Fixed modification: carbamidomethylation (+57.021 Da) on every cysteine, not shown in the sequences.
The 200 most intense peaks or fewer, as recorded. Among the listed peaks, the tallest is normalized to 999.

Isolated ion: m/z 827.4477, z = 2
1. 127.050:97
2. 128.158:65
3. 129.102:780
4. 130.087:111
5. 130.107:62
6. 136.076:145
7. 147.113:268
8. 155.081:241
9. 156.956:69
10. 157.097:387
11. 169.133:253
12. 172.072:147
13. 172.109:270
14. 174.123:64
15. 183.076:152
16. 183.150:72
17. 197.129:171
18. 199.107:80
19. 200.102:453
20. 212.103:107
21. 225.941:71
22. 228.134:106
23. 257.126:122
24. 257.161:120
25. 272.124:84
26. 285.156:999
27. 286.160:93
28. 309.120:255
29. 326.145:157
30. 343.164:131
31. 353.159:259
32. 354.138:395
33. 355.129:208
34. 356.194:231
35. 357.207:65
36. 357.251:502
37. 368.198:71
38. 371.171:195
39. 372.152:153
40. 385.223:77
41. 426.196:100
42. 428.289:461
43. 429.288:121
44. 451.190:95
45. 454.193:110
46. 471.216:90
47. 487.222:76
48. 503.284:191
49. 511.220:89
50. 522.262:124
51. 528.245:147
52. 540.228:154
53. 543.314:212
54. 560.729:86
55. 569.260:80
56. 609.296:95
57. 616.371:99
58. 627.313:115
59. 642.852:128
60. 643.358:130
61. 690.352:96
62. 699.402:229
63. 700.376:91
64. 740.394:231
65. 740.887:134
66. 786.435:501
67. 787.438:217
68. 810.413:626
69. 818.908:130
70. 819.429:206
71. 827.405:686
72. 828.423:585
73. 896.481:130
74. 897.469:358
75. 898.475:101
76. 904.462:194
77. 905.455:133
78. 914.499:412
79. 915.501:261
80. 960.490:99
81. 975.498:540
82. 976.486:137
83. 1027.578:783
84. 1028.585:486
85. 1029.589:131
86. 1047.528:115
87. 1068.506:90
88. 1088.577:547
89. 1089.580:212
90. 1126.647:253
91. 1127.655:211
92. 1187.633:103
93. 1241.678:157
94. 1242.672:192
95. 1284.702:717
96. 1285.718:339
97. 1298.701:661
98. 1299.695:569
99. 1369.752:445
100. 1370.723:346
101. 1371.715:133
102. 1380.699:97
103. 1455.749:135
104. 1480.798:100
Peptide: no peptide assigned

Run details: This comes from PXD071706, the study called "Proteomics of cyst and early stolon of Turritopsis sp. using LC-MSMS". Cleavage enzyme: trypsin. Peptides were fragmented with HCD and the spectra were recorded on LTQ Orbitrap.